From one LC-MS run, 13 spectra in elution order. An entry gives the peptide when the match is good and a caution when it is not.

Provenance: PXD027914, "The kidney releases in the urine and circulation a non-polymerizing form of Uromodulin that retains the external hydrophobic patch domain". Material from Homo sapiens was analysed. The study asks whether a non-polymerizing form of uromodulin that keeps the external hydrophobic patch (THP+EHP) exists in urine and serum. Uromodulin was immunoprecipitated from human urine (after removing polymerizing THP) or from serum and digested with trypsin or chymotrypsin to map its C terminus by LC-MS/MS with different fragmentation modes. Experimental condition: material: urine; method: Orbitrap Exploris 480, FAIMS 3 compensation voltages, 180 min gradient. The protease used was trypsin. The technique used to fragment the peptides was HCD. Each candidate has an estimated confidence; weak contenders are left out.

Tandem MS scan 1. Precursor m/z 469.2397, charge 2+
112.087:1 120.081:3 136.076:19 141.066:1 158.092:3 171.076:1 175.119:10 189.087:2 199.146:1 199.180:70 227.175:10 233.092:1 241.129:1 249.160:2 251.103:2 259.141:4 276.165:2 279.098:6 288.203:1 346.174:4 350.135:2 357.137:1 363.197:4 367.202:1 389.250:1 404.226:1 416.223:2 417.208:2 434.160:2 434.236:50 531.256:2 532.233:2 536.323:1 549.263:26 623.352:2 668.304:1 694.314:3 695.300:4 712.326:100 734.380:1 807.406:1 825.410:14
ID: ADQSFTIR
Reliability: high
Modifications: none
Calculated monoisotopic mass: 936.4665 Da
Error: -1.8 ppm
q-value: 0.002
Species: Homo sapiens
Peaks accounted for:
- 175.12: y1
- 288.20: y2
- 389.25: y3
- 536.32: y4
- 623.35: y5
- 158.09: y1-NH3
- 734.38: y6-NH3
- 367.20: y6-H2O++
- 112.09: imm R-NH3
- 120.08: imm F

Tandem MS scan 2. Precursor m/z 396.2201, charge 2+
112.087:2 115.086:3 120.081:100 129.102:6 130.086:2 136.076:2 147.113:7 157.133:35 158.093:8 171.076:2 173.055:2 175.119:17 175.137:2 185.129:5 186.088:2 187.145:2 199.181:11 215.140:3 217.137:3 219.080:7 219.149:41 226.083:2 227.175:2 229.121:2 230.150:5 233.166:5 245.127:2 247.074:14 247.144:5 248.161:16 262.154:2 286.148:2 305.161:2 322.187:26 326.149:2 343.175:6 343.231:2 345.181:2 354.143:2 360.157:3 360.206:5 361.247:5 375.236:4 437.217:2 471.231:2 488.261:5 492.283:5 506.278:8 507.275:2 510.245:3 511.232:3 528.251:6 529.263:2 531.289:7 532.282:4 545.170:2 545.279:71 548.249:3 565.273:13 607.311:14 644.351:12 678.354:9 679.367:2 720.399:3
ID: ALDMLTK
Reliability: high
Modifications: none
Calculated monoisotopic mass: 790.4259 Da
Error: -0.3 ppm
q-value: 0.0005
Peaks accounted for:
- 147.11: y1
- 248.16: y2
- 361.25: y3
- 492.28: y4
- 607.31: y5
- 720.40: y6
- 185.13: b2
- 129.10: y1-H2O
- 130.09: y1-NH3
- 230.15: y2-H2O
- 343.23: y3-H2O
- 157.13: a2

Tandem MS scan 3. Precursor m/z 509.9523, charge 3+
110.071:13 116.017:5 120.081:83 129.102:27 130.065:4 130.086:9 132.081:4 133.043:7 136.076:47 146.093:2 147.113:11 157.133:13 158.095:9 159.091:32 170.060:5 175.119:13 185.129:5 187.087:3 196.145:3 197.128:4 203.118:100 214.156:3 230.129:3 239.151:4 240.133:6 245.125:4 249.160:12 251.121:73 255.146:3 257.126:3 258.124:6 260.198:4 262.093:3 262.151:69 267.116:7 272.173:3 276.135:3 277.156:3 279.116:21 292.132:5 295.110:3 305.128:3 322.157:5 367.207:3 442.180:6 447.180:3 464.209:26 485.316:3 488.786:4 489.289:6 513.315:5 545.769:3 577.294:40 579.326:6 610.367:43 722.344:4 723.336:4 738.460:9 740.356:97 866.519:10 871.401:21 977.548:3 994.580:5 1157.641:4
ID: LAWYQQKPGLAPR
Reliability: very high
Modifications: none
Calculated monoisotopic mass: 1526.8358 Da
Error: -0.5 ppm
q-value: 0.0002
Species: Homo sapiens
Peaks accounted for:
- 175.12: y1
- 272.17: y2
- 513.32: y5
- 610.37: y6
- 738.46: y7
- 866.52: y8
- 994.58: y9
- 1157.64: y10
- 579.33: y10++
- 185.13: b2
- 158.10: y1-NH3
- 255.15: y2-NH3
- 977.55: y9-NH3
- 157.13: a2
- 136.08: imm Y
- 159.09: imm W

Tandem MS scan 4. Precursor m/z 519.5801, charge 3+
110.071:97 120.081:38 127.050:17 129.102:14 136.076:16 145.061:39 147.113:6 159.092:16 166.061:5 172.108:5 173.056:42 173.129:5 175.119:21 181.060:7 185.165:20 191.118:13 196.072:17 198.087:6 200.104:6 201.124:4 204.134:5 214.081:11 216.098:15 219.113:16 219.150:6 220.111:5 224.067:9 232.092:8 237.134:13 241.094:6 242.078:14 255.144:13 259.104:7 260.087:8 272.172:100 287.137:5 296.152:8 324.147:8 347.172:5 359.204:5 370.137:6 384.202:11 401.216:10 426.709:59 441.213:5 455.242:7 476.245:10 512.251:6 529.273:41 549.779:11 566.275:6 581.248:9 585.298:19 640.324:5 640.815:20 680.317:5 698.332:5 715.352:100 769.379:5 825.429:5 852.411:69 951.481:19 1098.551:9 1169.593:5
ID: N[+0.9840]GSQAFVHWQEPR
Reliability: high
Modifications: deamidation on N1
Calculated monoisotopic mass: 1555.7168 Da
Error: +1.1 ppm
Species: Homo sapiens
Peaks accounted for:
- 175.12: y1
- 272.17: y2
- 401.22: y3
- 529.27: y4
- 715.35: y5
- 852.41: y6
- 426.71: y6++
- 951.48: y7
- 476.25: y7++
- 1098.55: y8
- 549.78: y8++
- 1169.59: y9
- 585.30: y9++
- 173.06: b2
- 260.09: b3
- 255.14: y2-NH3
- 512.25: y4-NH3
- 698.33: y5-NH3
- 640.32: y10-H2O++
- 640.82: y10-NH3++
- 242.08: b3-H2O
- 370.14: b4-H2O
- 145.06: a2
- 232.09: a3
- 172.11: int(QA-CO)
- 191.12: int(AF-CO)
- 198.09: int(SQ-H2O)
- 200.10: int(QA)
- 216.10: int(SQ)
- 219.11: int(AF)
- 237.13: int(VH)
- 287.14: int(SQA)
- 296.15: int(HW-CO)
- 324.15: int(HW)
- 347.17: int(QAF)
- 384.20: int(FVH)
- 455.24: int(AFVH)
- 581.25: int(HWQE)
- 110.07: imm H
- 120.08: imm F
- 159.09: imm W

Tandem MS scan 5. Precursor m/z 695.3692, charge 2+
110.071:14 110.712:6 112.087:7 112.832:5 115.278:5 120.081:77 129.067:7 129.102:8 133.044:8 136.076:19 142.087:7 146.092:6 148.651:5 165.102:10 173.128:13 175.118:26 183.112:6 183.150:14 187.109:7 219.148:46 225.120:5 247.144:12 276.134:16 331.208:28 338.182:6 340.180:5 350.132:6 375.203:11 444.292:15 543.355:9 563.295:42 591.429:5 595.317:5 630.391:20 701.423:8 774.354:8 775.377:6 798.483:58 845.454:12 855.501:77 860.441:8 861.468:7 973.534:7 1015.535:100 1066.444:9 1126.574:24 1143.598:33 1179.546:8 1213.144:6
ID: VFQC[+57.0215]GPASVIGVR
Reliability: very high
Modifications: carbamidomethylation on C4
Calculated monoisotopic mass: 1388.7235 Da
Error: +0.3 ppm
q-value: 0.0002
Species: Homo sapiens
Peaks accounted for:
- 175.12: y1
- 331.21: y3
- 444.29: y4
- 543.36: y5
- 630.39: y6
- 701.42: y7
- 798.48: y8
- 855.50: y9
- 1015.54: y10
- 1143.60: y11
- 247.14: b2
- 375.20: b3
- 1126.57: y11-NH3
- 563.30: y11-H2O++
- 219.15: a2
- 187.11: int(SV)
- 276.13: int(FQ)
- 112.09: imm R-NH3
- 120.08: imm F
- 133.04: imm C(cam)

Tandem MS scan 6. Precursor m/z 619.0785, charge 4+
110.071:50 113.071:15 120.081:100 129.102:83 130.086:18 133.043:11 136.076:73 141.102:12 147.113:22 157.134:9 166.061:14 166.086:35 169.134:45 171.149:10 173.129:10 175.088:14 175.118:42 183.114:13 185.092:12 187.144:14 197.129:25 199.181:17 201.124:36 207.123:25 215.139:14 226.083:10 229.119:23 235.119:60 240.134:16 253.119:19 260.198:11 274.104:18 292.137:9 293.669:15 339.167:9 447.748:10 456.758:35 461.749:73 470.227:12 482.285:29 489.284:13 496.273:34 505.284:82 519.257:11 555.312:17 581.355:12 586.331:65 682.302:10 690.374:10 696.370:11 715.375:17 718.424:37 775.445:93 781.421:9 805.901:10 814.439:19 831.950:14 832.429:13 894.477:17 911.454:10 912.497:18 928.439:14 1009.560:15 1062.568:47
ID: IDPVTGN[+0.9840]ITLEEKPAPTDVGLHR
Reliability: high
Modifications: deamidation on N7
Calculated monoisotopic mass: 2472.2860 Da
Error: -0.5 ppm
Species: Homo sapiens
Peaks accounted for:
- 175.12: y1
- 482.29: y4
- 581.36: y5
- 696.37: y6
- 894.48: y8
- 447.75: y8++
- 1062.57: y10
- 781.42: y14++
- 831.95: y15++
- 229.12: b2
- 201.12: a2
- 110.07: imm H

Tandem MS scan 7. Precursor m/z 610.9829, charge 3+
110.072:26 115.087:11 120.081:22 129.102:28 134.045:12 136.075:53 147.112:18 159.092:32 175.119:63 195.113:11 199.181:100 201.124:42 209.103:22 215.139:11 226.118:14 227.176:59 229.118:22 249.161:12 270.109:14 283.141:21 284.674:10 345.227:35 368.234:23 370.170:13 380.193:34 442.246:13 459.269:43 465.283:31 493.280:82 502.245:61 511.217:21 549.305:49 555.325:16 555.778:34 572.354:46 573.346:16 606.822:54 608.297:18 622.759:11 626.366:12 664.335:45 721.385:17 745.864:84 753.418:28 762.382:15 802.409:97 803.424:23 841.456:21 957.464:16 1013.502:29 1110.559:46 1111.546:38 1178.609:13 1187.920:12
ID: VEPPQGIPGDDT[-18.0106]ALNGIR
Reliability: low
Could also be: VEPPQGIPGDD[-18.0106]TALNGIR - very low
Same sequence; the site is what is uncertain.
Species: Homo sapiens
Peaks accounted for under the best match:
- 175.12: y1
- 345.23: y3
- 459.27: y4
- 572.35: y5
- 841.46: y8
- 1013.50: y10
- 1110.56: y11
- 555.78: y11++
- 229.12: b2
- 608.30: b6
- 721.39: b7
- 442.25: y4-NH3
- 555.33: y5-NH3
- 626.37: y6-NH3
- 201.12: a2
- 270.11: int(PGD)
- 283.14: int(PQG)
- 380.19: int(PPQG)
- 493.28: int(PPQGI)

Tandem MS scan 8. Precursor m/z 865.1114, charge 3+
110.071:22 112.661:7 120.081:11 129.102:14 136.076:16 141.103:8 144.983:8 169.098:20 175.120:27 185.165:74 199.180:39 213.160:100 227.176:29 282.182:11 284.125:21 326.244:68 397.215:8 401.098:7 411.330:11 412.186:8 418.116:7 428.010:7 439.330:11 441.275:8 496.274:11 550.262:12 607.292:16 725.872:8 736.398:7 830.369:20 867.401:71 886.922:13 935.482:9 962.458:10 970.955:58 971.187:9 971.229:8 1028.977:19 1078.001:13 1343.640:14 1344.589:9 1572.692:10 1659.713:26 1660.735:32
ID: LVIIVDPAISNN[+0.9840]SSSSKPYGPYDR
Reliability: low
Could also be: LVIIVDPAISN[+0.9840]NSSSSKPYGPYDR - very low
Same sequence; the site is what is uncertain.
Species: Homo sapiens
Peaks accounted for under the best match:
- 175.12: y1
- 550.26: y4
- 607.29: y5
- 867.40: y7
- 1343.64: y12
- 1572.69: y14
- 1659.71: y15
- 830.37: y15++
- 970.96: y18++
- 1078.00: y20++
- 213.16: b2
- 326.24: b3
- 439.33: b4
- 185.17: a2
- 141.10: int(PA-CO)
- 169.10: int(PA)
- 199.18: int(II-CO)
- 227.18: int(II)
- 282.18: int(PAI)
- 284.13: int(DPA)
- 441.28: int(IIVD)
- 136.08: imm Y

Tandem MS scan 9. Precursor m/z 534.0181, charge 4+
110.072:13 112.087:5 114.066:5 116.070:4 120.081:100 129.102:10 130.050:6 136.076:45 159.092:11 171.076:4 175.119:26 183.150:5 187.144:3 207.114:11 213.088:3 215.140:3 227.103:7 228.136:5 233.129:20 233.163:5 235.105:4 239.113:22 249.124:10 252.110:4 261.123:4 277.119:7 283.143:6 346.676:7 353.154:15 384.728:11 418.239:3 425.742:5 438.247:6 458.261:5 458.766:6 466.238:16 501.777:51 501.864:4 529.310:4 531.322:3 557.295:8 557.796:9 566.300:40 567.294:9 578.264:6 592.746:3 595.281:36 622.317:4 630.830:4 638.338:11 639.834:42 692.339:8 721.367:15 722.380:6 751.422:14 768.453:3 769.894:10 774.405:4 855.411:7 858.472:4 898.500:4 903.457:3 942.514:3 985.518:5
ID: THNLEPYFESFIN[-17.0265]NLRR
Reliability: very low
Could also be: THNLEPYFESFINN[-17.0265]LRR - very low
Same sequence; the site is what is uncertain.
Peaks accounted for under the best match:
- 175.12: y1
- 768.45: y6
- 384.73: y6++
- 458.26: y7++
- 501.78: y8++
- 566.30: y9++
- 639.83: y10++
- 721.37: y11++
- 769.89: y12++
- 239.11: b2
- 353.15: b3
- 466.24: b4
- 595.28: b5
- 692.34: b6
- 346.68: b6++
- 855.41: b7
- 638.34: y5-NH3
- 751.42: y6-NH3
- 898.50: y7-NH3
- 985.52: y8-NH3
- 557.30: y9-H2O++
- 557.80: y9-NH3++
- 630.83: y10-H2O++
- 578.26: b5-NH3
- 438.25: a4
- 227.10: int(EP)
- 228.14: int(NL)
- 233.13: int(PY-CO)
- 249.12: int(FE-CO)
- 252.11: int(HN)
- 261.12: int(PY)
- 277.12: int(FE)
- 110.07: imm H
- 112.09: imm R-NH3
- 120.08: imm F
- 136.08: imm Y

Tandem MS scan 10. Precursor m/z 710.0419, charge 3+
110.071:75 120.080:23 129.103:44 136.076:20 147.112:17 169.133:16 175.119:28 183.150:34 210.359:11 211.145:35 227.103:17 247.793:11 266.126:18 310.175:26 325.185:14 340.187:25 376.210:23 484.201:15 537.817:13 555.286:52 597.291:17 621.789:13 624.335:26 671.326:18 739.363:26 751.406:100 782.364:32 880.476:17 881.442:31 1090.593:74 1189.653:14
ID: GVPEGAELGQVPLEPVGPPER picked at isotope +1
Reliability: high
Modifications: none
Calculated monoisotopic mass: 2126.1008 Da
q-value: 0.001
Species: Homo sapiens
Peaks accounted for:
- 175.12: y1
- 555.29: y5
- 751.41: y7
- 376.21: y7++
- 1090.59: y10
- 1189.65: y11
- 129.10: a2
- 325.19: int(QVP)
- 340.19: int(PLE)
- 484.20: int(PEGAE)

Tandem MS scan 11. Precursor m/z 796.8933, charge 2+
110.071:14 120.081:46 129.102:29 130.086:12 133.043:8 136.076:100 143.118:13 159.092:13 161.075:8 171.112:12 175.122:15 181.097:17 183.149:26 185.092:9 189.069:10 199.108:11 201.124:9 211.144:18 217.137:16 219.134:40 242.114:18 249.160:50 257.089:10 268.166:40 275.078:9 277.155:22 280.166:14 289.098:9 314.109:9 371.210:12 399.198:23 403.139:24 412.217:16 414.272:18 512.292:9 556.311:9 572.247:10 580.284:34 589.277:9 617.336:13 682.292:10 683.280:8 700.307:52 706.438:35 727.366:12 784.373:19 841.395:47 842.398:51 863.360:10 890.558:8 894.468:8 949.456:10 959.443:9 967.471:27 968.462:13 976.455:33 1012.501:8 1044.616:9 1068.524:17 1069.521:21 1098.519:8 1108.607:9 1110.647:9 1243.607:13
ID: IYPTVNC[+57.0215]QPLGMIS
Reliability: moderate
Peaks accounted for:
- 219.13: y2
- 617.34: y6
- 277.16: b2
- 976.46: b8
- 1243.61: b11
- 201.12: y2-H2O
- 556.31: b5-H2O
- 249.16: a2
- 268.17: int(PLG)
- 403.14: int(NC[+57.0215]Q)
- 412.22: int(PTVN)
- 512.29: int(PLGMI)
- 572.25: int(PTVNC[+57.0215])
- 700.31: int(PTVNC[+57.0215]Q)
- 133.04: imm C(cam)
- 136.08: imm Y

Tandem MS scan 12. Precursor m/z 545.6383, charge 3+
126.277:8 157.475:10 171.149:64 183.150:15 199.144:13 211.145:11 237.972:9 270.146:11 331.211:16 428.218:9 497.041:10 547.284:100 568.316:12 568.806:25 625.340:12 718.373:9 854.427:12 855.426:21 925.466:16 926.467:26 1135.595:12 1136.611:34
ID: VVVSGGRGLKSGENFK picked at isotope +1
Reliability: low
Peaks accounted for:
- 568.32: y10++
- 625.34: y12++
- 718.37: y14++
- 199.14: b2
- 171.15: a2

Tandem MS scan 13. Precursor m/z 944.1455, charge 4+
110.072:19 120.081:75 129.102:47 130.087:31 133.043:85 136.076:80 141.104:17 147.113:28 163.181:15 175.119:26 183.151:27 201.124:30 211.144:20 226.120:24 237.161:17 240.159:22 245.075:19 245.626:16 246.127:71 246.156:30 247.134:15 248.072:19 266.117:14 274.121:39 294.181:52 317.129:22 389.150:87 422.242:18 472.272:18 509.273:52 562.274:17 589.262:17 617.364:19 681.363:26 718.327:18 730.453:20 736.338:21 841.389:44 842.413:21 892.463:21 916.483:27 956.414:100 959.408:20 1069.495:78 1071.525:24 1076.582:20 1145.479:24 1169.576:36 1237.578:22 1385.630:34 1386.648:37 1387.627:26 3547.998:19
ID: C[+57.0215]IDLSFVC[+57.0215]DGDKDC[+57.0215]VDGSDEVGC[+57.0215]VLN[+0.9840]C[+57.0215]TASQFK picked at isotope +2
Reliability: high
Modifications: carbamidomethylation on C1, carbamidomethylation on C8, carbamidomethylation on C14, carbamidomethylation on C23, deamidation on N26 and carbamidomethylation on C27
Calculated monoisotopic mass: 3770.5515 Da
Species: Homo sapiens
Peaks accounted for:
- 147.11: y1
- 294.18: y2
- 422.24: y3
- 509.27: y4
- 681.36: y6
- 841.39: y7
- 956.41: y8
- 1069.50: y9
- 1385.63: y12
- 274.12: b2
- 389.15: b3
- 589.26: b5
- 736.34: b6
- 129.10: y1-H2O
- 130.09: y1-NH3
- 718.33: b6-H2O
- 133.04: a1
- 246.13: a2
- 201.12: int(LS)
- 245.08: int(DE)
- 317.13: int(VGC[+57.0215])
- 120.08: imm F